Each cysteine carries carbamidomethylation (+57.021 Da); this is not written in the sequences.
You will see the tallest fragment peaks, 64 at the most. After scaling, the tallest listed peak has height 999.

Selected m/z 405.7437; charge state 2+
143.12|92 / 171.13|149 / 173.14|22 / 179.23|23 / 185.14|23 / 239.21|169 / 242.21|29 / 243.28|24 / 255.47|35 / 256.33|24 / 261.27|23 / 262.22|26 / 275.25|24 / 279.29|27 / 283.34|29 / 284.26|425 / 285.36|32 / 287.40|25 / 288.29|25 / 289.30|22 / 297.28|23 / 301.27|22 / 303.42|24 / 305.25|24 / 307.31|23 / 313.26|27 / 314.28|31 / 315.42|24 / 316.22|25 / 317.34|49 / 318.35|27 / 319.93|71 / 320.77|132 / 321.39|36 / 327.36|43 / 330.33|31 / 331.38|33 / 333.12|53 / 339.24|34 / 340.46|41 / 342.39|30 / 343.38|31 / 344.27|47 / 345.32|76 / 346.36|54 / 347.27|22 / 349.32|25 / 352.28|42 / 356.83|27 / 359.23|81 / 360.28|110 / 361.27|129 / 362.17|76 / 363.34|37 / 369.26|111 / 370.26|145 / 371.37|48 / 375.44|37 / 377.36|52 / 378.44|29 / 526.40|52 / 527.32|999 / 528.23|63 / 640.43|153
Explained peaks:
527.32,y4
640.43,y5 +I
320.77,y5^2
171.13,b2 +GL
284.26,b3 +I
526.40,b5-H2O
143.12,a2
528.23,y4 iso1
Candidate sequences:
- GLIPYNK(+6) (85%)
- anything else (15%)
PTMs: a heavy SILAC label on K7
Theoretical neutral mass: 809.4743 Da
Mass error: -1.8 ppm
Intensity explained: 46%
Backbone bonds with an ion: 2 of 6
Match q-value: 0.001
Observed mass: 809.473 Da
Order not shown by the fragments: G1-L2, P4-K7

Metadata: Sample: Saccharomyces cerevisiae. The sample: material: cells; medium: synthetic complete medium (SILAC light/heavy); time: early logarithmic phase. Digestion was done with trypsin. Which instrument and fragmentation? LTQ Orbitrap Velos and CID. Fragment m/z values are accurate only to about 0.5.